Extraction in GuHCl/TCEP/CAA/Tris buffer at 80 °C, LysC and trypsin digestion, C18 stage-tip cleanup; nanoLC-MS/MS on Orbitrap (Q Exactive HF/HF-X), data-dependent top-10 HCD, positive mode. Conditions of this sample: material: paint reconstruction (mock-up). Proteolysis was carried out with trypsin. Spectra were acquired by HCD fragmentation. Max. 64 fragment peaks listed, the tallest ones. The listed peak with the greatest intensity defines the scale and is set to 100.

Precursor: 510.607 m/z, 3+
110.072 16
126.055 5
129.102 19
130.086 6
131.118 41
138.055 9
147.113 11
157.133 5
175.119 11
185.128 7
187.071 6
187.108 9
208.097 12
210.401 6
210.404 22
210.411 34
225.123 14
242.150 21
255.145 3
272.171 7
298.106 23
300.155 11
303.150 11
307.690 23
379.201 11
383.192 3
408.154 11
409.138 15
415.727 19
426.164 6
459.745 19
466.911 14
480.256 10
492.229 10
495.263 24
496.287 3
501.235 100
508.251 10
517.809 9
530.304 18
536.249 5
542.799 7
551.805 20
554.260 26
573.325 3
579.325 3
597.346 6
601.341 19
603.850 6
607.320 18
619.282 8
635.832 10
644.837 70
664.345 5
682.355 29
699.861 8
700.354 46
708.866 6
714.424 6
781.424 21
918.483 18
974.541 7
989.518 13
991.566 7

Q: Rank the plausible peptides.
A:
  LQGEIAHVKKQC[Trioxidation]K (prob. 90%)

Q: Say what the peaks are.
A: immonium H = 110.072; y1-H2O = 129.102; y1-NH3 = 130.086; y1 = 147.113; internal IA-CO = 157.133; internal IA = 185.128; internal GE = 187.071; b2-NH3 = 225.123; b2 = 242.150; y2 = 298.106; internal GEI = 300.155; y3-H2O = 408.154; y3-NH3 = 409.138; b8-H2O(2+) = 415.727; y3 = 426.164; y7(2+) = 459.745; y8(2+) = 495.263; y4-H2O = 536.249; y9(2+) = 551.805; y4 = 554.260; y10-H2O(2+) = 607.320; y11-H2O(2+) = 635.832; y11(2+) = 644.837; y5 = 682.355; y12-H2O(2+) = 699.861; y12-NH3(2+) = 700.354; y12(2+) = 708.866; y6 = 781.424; y7 = 918.483; y8 = 989.518